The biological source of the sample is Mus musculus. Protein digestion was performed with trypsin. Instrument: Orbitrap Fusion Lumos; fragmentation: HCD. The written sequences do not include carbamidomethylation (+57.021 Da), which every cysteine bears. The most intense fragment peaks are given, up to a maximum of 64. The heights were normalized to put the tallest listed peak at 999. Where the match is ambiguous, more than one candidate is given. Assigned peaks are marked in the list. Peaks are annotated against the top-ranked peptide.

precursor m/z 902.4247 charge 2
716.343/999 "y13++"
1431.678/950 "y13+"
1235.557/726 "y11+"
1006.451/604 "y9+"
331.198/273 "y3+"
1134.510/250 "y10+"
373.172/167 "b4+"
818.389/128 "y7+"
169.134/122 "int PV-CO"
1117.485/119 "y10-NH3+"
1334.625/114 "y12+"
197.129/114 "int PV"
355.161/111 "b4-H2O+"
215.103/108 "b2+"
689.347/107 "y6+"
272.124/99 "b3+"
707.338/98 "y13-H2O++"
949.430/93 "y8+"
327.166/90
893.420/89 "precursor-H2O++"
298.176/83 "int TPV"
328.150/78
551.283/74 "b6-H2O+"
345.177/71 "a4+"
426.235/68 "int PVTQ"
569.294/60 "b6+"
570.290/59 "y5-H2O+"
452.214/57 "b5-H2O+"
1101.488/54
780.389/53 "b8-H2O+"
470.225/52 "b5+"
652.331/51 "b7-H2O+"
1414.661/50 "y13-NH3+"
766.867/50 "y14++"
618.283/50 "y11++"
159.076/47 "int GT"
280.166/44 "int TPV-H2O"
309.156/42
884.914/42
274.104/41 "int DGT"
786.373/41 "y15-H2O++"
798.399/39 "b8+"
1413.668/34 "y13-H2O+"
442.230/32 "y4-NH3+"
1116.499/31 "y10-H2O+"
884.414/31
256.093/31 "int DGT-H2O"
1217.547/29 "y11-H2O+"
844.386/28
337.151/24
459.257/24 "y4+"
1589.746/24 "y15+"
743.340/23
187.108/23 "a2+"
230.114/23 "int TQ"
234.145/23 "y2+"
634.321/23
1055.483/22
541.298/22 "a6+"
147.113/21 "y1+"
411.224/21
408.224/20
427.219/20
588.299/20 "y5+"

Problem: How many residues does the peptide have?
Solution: It contains 17 residues.

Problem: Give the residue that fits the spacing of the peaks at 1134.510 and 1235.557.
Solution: The separation is 101.047, consistent with threonine (T) at residue mass 101.048.

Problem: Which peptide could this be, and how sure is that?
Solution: VDGTPVTQGMETT[Formyl]QPSK
Certainty: 90%

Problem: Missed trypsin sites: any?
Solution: Zero missed sites.

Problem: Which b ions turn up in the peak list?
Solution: b2, b3, b4, b5, b6 and b8.

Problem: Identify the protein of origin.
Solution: Ig lambda-1 chain C region (P01843), residues 43 to 59; number of other genes with the same peptide: 4.

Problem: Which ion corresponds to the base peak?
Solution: What appears at m/z 716.343 is y13++, namely the last 13 residues (PVTQGMETTQPSK), charge 2+.